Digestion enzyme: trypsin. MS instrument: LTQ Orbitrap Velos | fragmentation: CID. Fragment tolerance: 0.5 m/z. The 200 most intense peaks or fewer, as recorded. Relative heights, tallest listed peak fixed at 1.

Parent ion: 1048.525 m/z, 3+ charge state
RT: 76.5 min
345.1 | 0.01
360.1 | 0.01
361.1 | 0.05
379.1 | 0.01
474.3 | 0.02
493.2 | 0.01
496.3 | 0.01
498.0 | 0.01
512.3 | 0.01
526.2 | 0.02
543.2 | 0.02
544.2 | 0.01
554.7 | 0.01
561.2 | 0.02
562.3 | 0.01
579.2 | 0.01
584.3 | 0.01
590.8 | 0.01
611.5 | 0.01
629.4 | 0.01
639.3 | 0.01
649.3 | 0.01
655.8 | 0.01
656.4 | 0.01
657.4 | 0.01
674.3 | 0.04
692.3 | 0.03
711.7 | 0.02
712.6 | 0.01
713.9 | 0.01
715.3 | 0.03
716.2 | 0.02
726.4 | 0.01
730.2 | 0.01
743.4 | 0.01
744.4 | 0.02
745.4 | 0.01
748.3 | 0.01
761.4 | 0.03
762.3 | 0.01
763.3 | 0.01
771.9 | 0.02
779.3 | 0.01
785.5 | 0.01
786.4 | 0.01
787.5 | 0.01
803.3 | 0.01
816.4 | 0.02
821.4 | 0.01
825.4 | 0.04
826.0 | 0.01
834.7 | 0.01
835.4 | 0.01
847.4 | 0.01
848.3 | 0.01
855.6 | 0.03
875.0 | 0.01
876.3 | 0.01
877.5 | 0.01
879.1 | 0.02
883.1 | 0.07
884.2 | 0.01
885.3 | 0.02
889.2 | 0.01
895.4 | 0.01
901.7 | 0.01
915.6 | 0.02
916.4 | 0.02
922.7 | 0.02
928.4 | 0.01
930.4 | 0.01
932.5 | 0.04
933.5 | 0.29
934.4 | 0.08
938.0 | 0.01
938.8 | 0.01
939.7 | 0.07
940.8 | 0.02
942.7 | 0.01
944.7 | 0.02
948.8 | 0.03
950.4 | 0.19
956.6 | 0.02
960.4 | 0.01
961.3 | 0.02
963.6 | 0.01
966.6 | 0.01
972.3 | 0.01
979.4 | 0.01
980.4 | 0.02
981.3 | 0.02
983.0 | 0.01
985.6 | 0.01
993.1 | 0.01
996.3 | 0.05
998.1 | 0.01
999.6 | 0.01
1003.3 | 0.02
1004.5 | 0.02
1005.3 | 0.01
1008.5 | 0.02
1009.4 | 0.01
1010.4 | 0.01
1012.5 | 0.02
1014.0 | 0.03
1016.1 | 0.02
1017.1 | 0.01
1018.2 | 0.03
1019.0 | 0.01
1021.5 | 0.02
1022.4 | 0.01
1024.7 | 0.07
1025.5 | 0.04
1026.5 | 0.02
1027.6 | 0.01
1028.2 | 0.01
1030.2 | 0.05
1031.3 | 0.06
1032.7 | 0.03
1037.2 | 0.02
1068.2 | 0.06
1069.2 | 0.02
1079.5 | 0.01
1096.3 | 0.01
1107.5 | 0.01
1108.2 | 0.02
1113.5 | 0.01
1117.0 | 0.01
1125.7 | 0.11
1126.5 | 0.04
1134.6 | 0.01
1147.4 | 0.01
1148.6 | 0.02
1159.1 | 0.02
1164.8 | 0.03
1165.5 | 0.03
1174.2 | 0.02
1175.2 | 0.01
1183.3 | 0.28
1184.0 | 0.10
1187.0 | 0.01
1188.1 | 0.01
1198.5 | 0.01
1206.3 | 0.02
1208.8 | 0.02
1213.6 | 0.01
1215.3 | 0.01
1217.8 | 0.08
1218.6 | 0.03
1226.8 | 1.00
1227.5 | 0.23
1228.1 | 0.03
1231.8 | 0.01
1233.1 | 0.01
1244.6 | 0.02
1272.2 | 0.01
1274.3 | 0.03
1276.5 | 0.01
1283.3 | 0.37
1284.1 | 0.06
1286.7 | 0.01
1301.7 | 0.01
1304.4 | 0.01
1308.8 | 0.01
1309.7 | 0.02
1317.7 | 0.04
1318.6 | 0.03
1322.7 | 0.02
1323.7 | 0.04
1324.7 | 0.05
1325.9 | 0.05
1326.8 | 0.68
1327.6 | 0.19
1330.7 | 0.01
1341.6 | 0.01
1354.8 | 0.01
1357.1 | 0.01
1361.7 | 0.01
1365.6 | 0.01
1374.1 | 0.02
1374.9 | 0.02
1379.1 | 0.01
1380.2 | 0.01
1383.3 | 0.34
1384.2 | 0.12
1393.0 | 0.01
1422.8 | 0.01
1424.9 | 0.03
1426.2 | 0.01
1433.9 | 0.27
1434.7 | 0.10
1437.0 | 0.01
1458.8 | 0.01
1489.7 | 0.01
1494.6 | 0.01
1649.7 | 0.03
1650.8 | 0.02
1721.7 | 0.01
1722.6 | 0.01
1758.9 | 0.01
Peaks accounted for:
1226.8 → y23(2+)
1326.8 → y25(2+)
1283.3 → y24(2+)
1383.3 → y26(2+)
1183.3 → y22(2+)
1433.9 → y27(2+)
950.4 → y27-H2O(3+)
1125.7 → y21(2+)
939.7 → y17(2+)
1024.7 → y19(2+)
883.1 → y16(2+)
1068.2 → y20(2+)
996.3 → y18(2+)
825.4 → y15(2+)
674.3 → b6-H2O
1164.8 → b22(2+)
715.3 → y6
692.3 → b6
1174.2 → y22-H2O(2+)
474.3 → b4-H2O
716.2 → y6+i
Proposed peptide: NYTLSLSDDSGILDGAVSIDKYTPQELTK
Chance of being right: 0.98
Alternatives: -
Elemental formula: C137H219N33O51
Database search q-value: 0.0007
Neutral mass: 3142.553 Da